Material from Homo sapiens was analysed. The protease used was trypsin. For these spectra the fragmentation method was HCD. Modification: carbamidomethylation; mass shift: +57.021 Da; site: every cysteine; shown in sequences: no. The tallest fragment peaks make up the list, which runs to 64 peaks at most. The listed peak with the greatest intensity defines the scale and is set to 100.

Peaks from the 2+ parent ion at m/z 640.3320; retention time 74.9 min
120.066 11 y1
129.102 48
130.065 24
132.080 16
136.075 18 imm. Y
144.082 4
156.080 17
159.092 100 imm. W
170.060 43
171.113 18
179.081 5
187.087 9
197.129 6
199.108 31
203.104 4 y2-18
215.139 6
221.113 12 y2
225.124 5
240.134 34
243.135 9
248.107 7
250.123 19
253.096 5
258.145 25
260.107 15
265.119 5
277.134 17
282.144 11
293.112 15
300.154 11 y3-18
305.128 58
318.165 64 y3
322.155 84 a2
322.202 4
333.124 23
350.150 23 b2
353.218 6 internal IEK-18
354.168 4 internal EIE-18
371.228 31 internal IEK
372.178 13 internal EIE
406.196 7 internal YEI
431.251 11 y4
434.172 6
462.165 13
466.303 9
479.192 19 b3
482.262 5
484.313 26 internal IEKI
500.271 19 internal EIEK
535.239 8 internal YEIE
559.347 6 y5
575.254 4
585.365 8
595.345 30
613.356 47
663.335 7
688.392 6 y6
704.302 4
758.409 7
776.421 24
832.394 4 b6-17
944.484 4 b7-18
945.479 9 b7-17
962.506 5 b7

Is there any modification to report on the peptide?
Nope.

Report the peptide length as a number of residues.
Length: 10 residues.

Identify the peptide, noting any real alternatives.
WYEIEKIPTT
Match confidence: 99%

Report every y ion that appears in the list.
y1, y2, y3, y4, y5 and y6.

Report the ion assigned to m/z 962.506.
m/z 962.506, ion b7, the first 7 residues (WYEIEKI), charge 1+.